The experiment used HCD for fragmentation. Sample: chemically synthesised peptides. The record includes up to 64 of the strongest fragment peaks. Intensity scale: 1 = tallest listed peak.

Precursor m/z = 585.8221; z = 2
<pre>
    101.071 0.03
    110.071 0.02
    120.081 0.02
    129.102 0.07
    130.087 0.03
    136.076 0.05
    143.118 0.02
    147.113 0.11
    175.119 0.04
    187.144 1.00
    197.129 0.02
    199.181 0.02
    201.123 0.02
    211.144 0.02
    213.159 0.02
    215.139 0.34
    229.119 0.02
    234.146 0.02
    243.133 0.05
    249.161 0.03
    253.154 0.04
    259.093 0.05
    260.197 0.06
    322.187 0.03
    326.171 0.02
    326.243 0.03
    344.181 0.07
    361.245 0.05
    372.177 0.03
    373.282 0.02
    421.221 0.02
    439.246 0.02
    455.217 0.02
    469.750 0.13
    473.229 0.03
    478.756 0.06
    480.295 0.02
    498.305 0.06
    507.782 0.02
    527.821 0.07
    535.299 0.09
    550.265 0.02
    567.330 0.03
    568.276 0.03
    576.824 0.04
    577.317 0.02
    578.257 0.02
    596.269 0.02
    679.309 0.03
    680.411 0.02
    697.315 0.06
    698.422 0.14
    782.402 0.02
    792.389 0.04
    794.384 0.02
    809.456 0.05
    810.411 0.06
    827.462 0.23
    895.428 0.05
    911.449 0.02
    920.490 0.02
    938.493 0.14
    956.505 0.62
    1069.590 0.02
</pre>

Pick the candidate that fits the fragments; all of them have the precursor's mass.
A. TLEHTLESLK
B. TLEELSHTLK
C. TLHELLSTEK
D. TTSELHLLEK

B, sequence TLEELSHTLK. The b and y ion matches total 10 for A, 14 for B, 7 for C and 4 for D.

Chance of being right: 99%
Peak annotations: 110.071 = imm(H) | 129.102 = y1-H2O | 130.087 = y1-NH3 | 147.113 = y1 | 187.144 = a2 | 197.129 = b2-H2O | 201.123 = LS internal | 215.139 = b2 | 243.133 = LE internal | 259.093 = EE internal | 260.197 = y2 | 326.171 = b3-H2O | 344.181 = b3 | 361.245 = y3 | 372.177 = LEE internal | 455.217 = b4-H2O | 469.750 = y8-H2O(2+) | 473.229 = b4 | 478.756 = y8(2+) | 480.295 = y4-H2O | 498.305 = y4 | 535.299 = y9(2+) | 567.330 = y5-H2O | 680.411 = y6-H2O | 698.422 = y6 | 792.389 = b7-H2O | 809.456 = y7-H2O | 827.462 = y7 | 911.449 = b8 | 938.493 = y8-H2O | 956.505 = y8 | 1069.590 = y9